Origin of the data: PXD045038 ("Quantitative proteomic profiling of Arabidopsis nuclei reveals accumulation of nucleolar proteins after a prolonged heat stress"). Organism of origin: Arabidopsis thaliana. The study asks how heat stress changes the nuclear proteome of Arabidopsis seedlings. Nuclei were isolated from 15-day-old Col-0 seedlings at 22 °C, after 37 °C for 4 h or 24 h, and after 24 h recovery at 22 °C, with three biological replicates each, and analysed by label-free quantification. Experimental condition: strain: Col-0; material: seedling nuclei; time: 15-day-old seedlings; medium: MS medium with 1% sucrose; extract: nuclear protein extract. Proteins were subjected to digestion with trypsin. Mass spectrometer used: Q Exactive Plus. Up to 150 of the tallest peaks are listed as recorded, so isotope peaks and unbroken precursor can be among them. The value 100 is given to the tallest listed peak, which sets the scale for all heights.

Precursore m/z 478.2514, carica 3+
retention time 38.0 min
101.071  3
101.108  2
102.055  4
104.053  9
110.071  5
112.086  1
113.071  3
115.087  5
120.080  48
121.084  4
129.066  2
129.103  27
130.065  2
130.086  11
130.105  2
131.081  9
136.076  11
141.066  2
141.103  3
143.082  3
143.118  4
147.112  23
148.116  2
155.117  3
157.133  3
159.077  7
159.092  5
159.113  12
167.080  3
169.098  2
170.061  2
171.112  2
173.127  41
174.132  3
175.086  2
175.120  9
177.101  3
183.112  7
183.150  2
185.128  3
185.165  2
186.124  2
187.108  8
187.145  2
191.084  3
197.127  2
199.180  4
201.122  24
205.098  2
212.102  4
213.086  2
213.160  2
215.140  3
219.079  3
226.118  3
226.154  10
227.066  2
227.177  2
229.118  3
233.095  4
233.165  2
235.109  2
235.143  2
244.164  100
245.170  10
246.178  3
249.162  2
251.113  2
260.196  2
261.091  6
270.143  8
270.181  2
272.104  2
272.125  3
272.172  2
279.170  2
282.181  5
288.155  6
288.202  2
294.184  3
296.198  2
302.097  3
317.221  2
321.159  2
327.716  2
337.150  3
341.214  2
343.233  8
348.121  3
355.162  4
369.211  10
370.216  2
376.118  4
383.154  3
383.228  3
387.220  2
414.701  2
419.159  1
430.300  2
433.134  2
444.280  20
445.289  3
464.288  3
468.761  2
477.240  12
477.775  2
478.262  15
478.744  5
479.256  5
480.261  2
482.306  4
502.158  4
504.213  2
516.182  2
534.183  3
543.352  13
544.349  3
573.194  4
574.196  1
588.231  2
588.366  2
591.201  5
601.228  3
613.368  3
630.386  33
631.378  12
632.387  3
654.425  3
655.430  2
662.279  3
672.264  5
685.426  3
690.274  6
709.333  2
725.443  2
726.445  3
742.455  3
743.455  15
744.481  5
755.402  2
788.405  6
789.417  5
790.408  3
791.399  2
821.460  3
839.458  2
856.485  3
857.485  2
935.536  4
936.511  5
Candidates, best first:
  ASMEN(deam)GVLSVTVPK [fairly confident]
Modified residues: deamidation on N5; Formula: C61H105N15O22S; Precursor error: +3.1 ppm; Bond coverage: 11 of 13; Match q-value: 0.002; Neutral mass: 1431.732 Da
What each peak is: 101.108 -> Imm-K; 102.055 -> Imm-E; 104.053 -> Imm-M; 129.103 -> y1-H2O; 130.086 -> y1-NH3; 130.105 -> y1-H2O iso1; 131.081 -> a2; 141.066 -> b2-H2O; 147.112 -> y1; 148.116 -> y1 iso1; 159.077 -> b2; 226.154 -> y2-H2O; 244.164 -> y2; 245.170 -> y2 iso1; 270.143 -> SVT-H2O internal; 270.181 -> GVL internal; 272.104 -> b3-H2O; 272.125 -> N(deam)GV internal; 288.155 -> SVT internal; 302.097 -> EN(deam)G internal; 343.233 -> y3; 348.121 -> SME internal; 376.118 -> MEN(deam) internal; 387.220 -> SVTV internal; 419.159 -> b4; 433.134 -> MEN(deam)G internal; 444.280 -> y4; 516.182 -> b5-H2O; 534.183 -> b5; 543.352 -> y5; 573.194 -> b6-H2O; 574.196 -> b6-H2O iso1; 591.201 -> b6; 630.386 -> y6; 662.279 -> a7; 672.264 -> b7-H2O; 690.274 -> b7; 725.443 -> y7-H2O; 726.445 -> y7-NH3; 743.455 -> y7